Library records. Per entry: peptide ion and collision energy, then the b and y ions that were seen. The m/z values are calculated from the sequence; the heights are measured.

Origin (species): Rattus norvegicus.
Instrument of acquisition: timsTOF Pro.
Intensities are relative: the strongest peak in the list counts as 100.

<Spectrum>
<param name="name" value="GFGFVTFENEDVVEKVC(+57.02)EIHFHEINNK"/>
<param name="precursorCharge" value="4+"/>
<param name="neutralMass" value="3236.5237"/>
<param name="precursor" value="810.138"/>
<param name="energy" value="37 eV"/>
<mz>205.097 409.187 488.283 508.255 519.759 609.303 617.325 640.823 754.384 770.372 834.420 898.941 899.438 901.453 948.475 998.009 1055.523 1177.066 1241.587 1242.581 1315.121</mz>
<i>98 56 32 51 50 73 39 52 35 40 44 43 100 47 48 19 28 33 60 43 24</i>
<ann>"b(2)" "b(4)" "y(4)" "b(5)" "y(8)++" "b(6)" "y(5)" "y(10)++" "y(6)" "y(12)++" "y(13)++" "y(14)++" "b(16)++" "y(7)" "y(15)++" "y(16)++" "y(17)++" "y(19)++" "y(20)++" "b(21)++" "y(21)++"</ann>
</Spectrum>

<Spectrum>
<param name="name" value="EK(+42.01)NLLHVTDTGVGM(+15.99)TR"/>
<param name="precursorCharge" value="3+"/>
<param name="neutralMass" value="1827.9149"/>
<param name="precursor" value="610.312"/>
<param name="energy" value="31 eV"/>
<mz>389.216 438.751 480.223 527.282 579.292 595.285 636.313 651.827 708.369 737.361 765.391 777.425 850.443 852.388 953.436 1052.504 1092.568 1189.563</mz>
<i>79 58 46 41 42 56 35 88 100 39 69 30 30 54 15 32 32 18</i>
<ann>"b(6)++" "b(7)++" "y(4)" "b(4)" "y(5)" "y(11)++" "y(6)" "y(12)++" "y(13)++" "y(7)" "y(14)++" "b(6)" "y(15)++" "y(8)" "y(9)" "y(10)" "b(9)" "y(11)"</ann>
</Spectrum>

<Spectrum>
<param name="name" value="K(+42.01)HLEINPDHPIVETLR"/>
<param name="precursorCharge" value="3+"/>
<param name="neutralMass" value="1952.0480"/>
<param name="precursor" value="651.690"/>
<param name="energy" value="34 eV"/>
<mz>308.172 389.216 389.251 414.253 421.256 482.782 518.293 540.296 550.298 563.786 588.822 617.362 645.844 663.382 702.386 718.388 730.446 766.907 777.425 782.910 823.449 827.499 833.433 874.478 891.979 964.557 989.505 1126.564 1176.637</mz>
<i>15 23 21 23 12 14 15 25 21 20 30 16 22 15 17 15 9 22 29 24 20 100 24 11 14 13 35 10 13</i>
<ann>"b(2)" "b(6)++" "y(3)" "y(7)++" "b(3)" "y(8)++" "y(4)" "y(9)++" "b(4)" "b(9)++" "y(10)++" "y(5)" "y(11)++" "b(5)" "y(12)++" "b(12)++" "y(6)" "y(13)++" "b(6)" "b(13)++" "y(14)++" "y(7)" "b(14)++" "b(7)" "y(15)++" "y(8)" "b(8)" "b(9)" "y(10)"</ann>
</Spectrum>

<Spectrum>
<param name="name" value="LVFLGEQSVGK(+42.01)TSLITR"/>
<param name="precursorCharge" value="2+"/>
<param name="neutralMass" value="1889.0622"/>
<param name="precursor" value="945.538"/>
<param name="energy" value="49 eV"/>
<mz>276.167 360.228 389.251 473.312 502.335 530.334 589.367 659.376 690.414 787.435 860.520 874.467 917.541 973.535 1016.610 1030.557 1103.642 1200.662 1231.700 1360.743 1417.765 1501.826 1530.849 1677.917</mz>
<i>44 100 75 52 40 45 57 34 70 97 42 69 49 13 83 20 32 10 53 45 40 16 38 40</i>
<ann>"y(2)" "b(3)" "y(3)" "b(4)" "y(4)" "b(5)" "y(5)" "b(6)" "y(6)" "b(7)" "y(7)" "b(8)" "y(8)" "b(9)" "y(9)" "b(10)" "y(10)" "b(11)" "y(11)" "y(12)" "y(13)" "b(14)" "y(14)" "y(15)"</ann>
</Spectrum>